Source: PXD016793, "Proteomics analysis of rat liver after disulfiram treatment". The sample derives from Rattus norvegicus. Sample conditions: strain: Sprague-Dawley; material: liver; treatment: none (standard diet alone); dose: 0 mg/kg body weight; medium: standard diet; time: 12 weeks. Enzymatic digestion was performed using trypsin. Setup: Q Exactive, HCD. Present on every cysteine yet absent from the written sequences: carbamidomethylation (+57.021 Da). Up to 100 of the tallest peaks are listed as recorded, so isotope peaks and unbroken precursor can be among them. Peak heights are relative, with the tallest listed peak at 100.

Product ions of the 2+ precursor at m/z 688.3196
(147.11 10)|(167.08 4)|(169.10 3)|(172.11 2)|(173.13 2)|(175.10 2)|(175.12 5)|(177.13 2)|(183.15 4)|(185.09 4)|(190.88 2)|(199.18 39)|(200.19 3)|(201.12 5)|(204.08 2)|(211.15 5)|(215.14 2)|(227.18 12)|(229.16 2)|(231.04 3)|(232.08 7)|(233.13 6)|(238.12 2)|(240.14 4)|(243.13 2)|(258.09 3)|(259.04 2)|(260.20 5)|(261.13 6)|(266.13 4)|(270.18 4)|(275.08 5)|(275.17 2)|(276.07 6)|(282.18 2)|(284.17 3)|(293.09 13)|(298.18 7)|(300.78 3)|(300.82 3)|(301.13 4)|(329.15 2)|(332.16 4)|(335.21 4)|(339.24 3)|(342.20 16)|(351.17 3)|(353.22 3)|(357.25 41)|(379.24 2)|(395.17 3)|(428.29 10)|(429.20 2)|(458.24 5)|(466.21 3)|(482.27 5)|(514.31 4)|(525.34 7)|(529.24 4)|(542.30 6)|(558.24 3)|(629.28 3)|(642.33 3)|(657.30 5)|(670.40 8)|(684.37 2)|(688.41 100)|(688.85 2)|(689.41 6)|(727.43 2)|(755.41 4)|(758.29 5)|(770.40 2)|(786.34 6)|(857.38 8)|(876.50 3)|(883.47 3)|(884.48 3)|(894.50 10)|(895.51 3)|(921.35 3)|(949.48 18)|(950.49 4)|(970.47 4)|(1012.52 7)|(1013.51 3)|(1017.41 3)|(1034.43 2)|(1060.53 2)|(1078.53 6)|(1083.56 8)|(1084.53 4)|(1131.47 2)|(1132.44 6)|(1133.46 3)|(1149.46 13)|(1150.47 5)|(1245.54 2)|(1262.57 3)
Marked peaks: 293.09 [y2 +CN] | 758.29 [y6] | 921.35 [y7 +Y] | 1034.43 [y8 +I] | 1149.46 [y9 +D] | 1262.57 [y10 +L] | 227.18 [b2 +IL] | 342.20 [b3 +D] | 755.41 [b6 +IYH] | 883.47 [b7 +Q] | 1012.52 [b8 +E] | 1083.56 [b9 +A] | 275.08 [y2-H2O] | 276.07 [y2-NH3] | 1017.41 [y8-NH3] | 1131.47 [y9-H2O] | 1132.44 [y9-NH3] | 1245.54 [y10-NH3] | 199.18 [a2] | 329.15 [internal QEA] | 395.17 [internal HQE] | 466.21 [internal HQEA] | 529.24 [internal DIYH] | 558.24 [internal YHQE] | 200.19 [a2 iso1] | 884.48 [b7 iso1] | 1133.46 [y9-NH3 iso1] | 1150.47 [y9 iso1]
Top candidate: ILDIYHQEACN
Estimated confidence: 0.99
Modifications: only the fixed ones | Formula: C59H90N16O20S | Monoisotopic mass: 1374.6238 Da | Explained intensity: 30% | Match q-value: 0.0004 | Taxon: Rattus norvegicus | Stretches of unproven order: C10-N11